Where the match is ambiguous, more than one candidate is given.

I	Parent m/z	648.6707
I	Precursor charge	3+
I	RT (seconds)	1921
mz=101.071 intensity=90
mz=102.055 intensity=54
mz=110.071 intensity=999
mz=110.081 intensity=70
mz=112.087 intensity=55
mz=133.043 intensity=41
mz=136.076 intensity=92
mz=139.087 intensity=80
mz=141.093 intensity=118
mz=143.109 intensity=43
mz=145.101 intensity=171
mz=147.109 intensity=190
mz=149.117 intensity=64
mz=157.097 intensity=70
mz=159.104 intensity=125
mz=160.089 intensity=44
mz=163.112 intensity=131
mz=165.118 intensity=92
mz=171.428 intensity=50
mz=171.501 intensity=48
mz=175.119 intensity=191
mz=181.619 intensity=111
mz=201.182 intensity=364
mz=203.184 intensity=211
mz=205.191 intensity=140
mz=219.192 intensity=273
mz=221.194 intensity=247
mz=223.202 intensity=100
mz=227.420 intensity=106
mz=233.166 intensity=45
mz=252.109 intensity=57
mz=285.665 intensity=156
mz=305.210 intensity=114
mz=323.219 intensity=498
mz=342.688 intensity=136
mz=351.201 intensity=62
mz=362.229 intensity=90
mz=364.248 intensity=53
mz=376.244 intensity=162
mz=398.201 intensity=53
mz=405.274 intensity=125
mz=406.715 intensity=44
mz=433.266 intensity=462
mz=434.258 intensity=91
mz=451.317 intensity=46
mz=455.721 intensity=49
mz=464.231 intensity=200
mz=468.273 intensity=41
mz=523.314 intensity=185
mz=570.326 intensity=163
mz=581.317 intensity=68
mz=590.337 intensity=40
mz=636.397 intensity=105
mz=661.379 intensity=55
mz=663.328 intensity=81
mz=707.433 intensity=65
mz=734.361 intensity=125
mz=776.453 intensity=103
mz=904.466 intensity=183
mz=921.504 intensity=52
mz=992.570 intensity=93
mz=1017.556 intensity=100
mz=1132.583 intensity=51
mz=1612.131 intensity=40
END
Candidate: [iTRAQ8plex]-AH[Carbamidomethyl]NQDLGLAGSC[Carbamidomethyl]LAR (leaning, 70%) / other (doubtful, 30%)
Precursor neutral mass: 1942.990 Da
Annotated peaks:
101.071,imm. Q
110.071,imm. H
112.087,imm. R-NH3
133.043,imm. C(cam)
175.119,y1
285.665,b2(2+)
305.210,intact tag
342.688,b3(2+)
376.244,b1
398.201,b4-NH3(2+)
406.715,b4(2+)
455.721,b5-NH3(2+)
464.231,b5(2+)
570.326,b2
663.328,y6
734.361,y7
904.466,y9
1017.556,y10
1132.583,y11

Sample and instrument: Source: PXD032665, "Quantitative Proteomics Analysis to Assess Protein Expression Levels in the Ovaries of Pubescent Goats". The sample comes from Capra hircus. Recorded for this sample: strain: Anhui white goat; material: ovary; itraq mix: prepubertal and pubertal ovaries. Protease used: trypsin. Instrument: Q Exactive HF.